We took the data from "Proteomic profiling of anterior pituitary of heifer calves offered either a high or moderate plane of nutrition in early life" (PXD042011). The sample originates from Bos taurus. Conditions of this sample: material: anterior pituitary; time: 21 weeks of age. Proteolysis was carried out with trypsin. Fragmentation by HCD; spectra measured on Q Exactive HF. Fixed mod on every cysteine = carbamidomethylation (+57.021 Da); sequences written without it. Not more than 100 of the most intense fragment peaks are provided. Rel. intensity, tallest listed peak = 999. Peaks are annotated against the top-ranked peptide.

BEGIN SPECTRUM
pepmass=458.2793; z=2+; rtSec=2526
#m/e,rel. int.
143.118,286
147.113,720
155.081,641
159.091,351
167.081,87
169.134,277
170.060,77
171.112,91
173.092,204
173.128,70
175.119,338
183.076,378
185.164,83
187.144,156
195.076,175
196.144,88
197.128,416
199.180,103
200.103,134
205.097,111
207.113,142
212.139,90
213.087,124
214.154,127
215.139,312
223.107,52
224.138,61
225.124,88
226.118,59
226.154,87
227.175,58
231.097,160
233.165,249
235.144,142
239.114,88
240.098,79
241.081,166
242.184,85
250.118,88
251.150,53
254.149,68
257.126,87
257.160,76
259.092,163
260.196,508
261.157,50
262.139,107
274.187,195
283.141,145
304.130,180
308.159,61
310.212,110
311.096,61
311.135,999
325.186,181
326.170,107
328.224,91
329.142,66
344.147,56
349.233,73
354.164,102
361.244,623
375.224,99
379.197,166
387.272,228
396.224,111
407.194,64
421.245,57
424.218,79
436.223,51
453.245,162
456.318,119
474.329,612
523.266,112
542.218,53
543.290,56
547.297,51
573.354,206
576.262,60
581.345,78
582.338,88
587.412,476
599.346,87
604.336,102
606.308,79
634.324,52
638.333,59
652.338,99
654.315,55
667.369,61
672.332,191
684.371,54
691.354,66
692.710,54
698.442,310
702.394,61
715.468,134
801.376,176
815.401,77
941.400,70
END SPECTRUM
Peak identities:
147.113 y1+
260.196 y2+
361.244 y3+
474.329 y4+
587.412 y5+
715.468 y6+
329.142 b3+
242.184 y2-H2O+
456.318 y4-H2O+
698.442 y6-NH3+
349.233 y6-H2O++
183.076 b2-H2O+
311.135 b3-H2O+
424.218 b4-H2O+
173.092 a2+
310.212 int ILT-H2O
328.224 int ILT
Rank 1: EAQILTLK
Confidence: firm
Chemical formula: C41H74N10O13; Error: +0.4 ppm; Explained intensity: 35%; Bond coverage: 6 of 7; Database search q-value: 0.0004; From protein: Glycerol-3-phosphate dehydrogenase, mitochondrial (GPD2, A6QLU1); Species: Bos taurus; Stretches of unproven order: E1-A2